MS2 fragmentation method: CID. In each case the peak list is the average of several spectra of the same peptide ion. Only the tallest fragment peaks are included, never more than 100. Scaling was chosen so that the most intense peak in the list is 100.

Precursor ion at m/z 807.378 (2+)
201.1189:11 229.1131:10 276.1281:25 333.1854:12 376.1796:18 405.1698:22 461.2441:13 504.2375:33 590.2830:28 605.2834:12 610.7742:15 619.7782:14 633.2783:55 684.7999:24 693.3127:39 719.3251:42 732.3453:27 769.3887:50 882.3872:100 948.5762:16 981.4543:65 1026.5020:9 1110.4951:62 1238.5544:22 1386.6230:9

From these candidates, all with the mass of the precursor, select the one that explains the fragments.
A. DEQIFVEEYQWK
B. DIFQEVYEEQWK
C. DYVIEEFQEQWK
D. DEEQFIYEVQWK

Best fit: B

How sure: confident
Assigned peaks:
201.1189 → a2
229.1131 → b2
276.1281 → FQ internal
333.1854 → y2
376.1796 → b3
405.1698 → FQE internal
461.2441 → y3
504.2375 → b4
590.2830 → y4
605.2834 → a5
610.7742 → y9-H2O 2+
619.7782 → y9 2+
633.2783 → b5
684.7999 → y10-NH3 2+
693.3127 → y10 2+
719.3251 → y5
732.3453 → b6
882.3872 → y6
981.4543 → y7
1110.4951 → y8
1238.5544 → y9